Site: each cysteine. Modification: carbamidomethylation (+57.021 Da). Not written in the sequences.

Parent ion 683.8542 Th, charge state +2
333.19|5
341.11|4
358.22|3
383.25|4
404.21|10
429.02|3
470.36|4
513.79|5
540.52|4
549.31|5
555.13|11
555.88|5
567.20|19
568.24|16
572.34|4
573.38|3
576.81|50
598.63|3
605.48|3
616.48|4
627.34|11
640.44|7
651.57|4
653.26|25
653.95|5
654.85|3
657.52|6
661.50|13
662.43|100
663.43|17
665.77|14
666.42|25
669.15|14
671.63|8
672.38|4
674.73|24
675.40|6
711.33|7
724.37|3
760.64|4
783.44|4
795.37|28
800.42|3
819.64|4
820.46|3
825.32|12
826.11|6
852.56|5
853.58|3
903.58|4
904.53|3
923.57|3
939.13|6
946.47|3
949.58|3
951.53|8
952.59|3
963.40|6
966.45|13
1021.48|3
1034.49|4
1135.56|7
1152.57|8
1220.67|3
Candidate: ITWK[+43.0058]EVYAGEK
Estimated probability: 0.90
Mods: carbamylation on K4; Calculated monoisotopic mass: 1365.6929 Da; Backbone bonds with an ion: 9 of 10; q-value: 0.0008; Source protein: Isocitrate dehydrogenase [NADP] (icd, P39126); Residues: 56-66
Marked peaks: 333.19 [y3], 383.25 [b3-H2O], 404.21 [y4], 549.31 [y5-H2O], 567.20 [y5], 572.34 [b4], 576.81 [y9^2+], 627.34 [y10^2+], 666.42 [y6], 674.73 [prec-H2O^2+], 783.44 [b6-NH3], 795.37 [y7], 800.42 [b6], 946.47 [b7-NH3], 963.40 [b7], 966.45 [y8], 1034.49 [b8], 1135.56 [y9-NH3], 1152.57 [y9], 1220.67 [b10]

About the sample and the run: The material is from Bacillus subtilis subsp. subtilis str. 168. Conditions of this sample: strain: 168 trp+; material: cells; extract: Lys-C digest; method: LTQ Orbitrap Elite, CID. Note that fragmentation was by CID. MS2 resolution: low (0.5 m/z tolerance).